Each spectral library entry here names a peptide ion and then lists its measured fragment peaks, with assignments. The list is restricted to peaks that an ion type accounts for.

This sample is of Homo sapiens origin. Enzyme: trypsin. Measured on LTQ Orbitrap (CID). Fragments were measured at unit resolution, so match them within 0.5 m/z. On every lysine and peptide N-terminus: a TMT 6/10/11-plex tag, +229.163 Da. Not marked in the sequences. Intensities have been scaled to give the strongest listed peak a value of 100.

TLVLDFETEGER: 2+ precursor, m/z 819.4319
331.13 | 9 <b1>
361.06 | 11 <y3>
444.26 | 21 <b2>
515.30 | 10 <a3>
543.39 | 34 <b3>
591.21 | 18 <y5>
592.19 | 7 <y5 isotope>
656.32 | 20 <b4>
771.59 | 100 <b5>
810.45 | 80 <precursor-H2O++>
867.27 | 83 <y7>
868.31 | 16 <y7 isotope>
964.43 | 23 <y8-H2O>
982.26 | 21 <y8>
1047.53 | 21 <b7>
1095.47 | 36 <y9>
1096.50 | 7 <y9 isotope>
1194.54 | 29 <y10>
1277.49 | 15 <b9>
1307.58 | 12 <y11>
1463.57 | 12 <b11>
Certainty: 99%

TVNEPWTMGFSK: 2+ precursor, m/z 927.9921
303.04 | 5 <a1>
331.34 | 7 <b1>
376.27 | 10 <y1>
402.17 | 5 <a2>
430.14 | 10 <b2>
544.35 | 20 <b3>
645.42 | 28 <a4>
667.28 | 18 <y4>
668.13 | 6 <y4 isotope>
673.38 | 66 <b4>
798.65 | 16 <y5>
899.51 | 15 <y6>
919.13 | 41 <precursor-H2O++>
1057.65 | 10 <b7>
1164.67 | 6 <y8-H2O>
1170.58 | 9 <b8-H2O>
1182.59 | 100 <y8>
1183.62 | 13 <y8 isotope>
1188.61 | 15 <b8>
1293.63 | 4 <y9-H2O>
1311.61 | 6 <y9>
1392.56 | 16 <b10>
1425.60 | 21 <y10>
1426.62 | 12 <y10 isotope>
1524.63 | 10 <y11>
Certainty: 99%

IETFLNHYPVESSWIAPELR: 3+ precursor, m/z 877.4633
288.15 | 7 <y2>
514.20 | 18 <y4>
542.65 | 39 <b7++>
585.25 | 16 <y5>
624.50 | 100 <b8++>
698.23 | 11 <y6>
773.83 | 8 <y13++>
787.29 | 10 <b11++>
821.44 | 6 <b12-H2O++>
830.32 | 6 <b12++>
833.40 | 14 <b5>
842.68 | 11 <y14++>
947.51 | 43 <b6>
958.09 | 7 <b14-H2O++>
967.13 | 9 <b14++>
1023.85 | 23 <b15++>
1058.39 | 15 <y9>
1059.00 | 22 <b16++>
1084.65 | 11 <b7>
1172.59 | 19 <b18++>
1247.56 | 18 <b8>
1383.61 | 90 <y12>
1384.68 | 85 <y12 isotope>
Certainty: 99%